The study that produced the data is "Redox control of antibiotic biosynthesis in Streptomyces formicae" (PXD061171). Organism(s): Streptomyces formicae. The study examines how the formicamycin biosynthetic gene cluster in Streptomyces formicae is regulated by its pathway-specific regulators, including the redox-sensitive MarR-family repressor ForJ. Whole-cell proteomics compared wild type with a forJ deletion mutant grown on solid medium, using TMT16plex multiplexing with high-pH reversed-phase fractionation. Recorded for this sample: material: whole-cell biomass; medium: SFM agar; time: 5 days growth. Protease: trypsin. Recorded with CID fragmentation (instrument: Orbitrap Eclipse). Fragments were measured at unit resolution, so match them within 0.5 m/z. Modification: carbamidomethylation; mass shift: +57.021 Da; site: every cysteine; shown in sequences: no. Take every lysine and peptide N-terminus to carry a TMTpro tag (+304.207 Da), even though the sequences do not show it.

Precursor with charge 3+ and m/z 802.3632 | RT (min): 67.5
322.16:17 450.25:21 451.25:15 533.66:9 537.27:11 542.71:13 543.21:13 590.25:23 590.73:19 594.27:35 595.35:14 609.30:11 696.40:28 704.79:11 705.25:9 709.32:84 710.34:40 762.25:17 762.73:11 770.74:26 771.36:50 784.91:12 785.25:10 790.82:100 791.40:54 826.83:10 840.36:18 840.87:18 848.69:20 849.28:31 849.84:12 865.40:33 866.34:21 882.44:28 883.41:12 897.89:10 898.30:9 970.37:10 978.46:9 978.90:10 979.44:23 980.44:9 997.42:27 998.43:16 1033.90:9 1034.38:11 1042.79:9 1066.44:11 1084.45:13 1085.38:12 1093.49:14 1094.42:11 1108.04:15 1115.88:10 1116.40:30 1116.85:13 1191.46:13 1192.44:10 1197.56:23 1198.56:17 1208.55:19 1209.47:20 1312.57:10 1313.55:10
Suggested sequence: GSCSWDSLDNNGVDGSQFR
Assignment confidence: almost certain, 99%
Modifications: only the fixed ones
Chemical formula: C93[13C]7H150N28[15N]2O37S
Theoretical neutral mass: 2404.0674 Da
Explained intensity: 59%
Annotation: y2 322.16; y3 450.25; y4 537.27; y5 594.27; y5 13C 595.35; b3 609.30; b4 696.40; y13^2 or b10-H2O^2 704.79; y6 709.32; y6 13C 710.34; b11^2 770.74; y7-NH3 791.40; b13^2 849.28; y8 865.40; y8 13C 866.34; b5 882.44; b5 13C 883.41; b16^2 978.46; y9 or b6-H2O 979.44; b6 997.42; b6 13C 998.43; b17^2 1042.79; b7-H2O 1066.44; b7 1084.45; y10 1093.49; y10 13C 1094.42; b18^2 1116.40; y11-NH3 1191.46; y11-NH3 13C 1192.44; b8 1197.56; b8 13C 1198.56; y11 1208.55; b9 1312.57; b9 13C 1313.55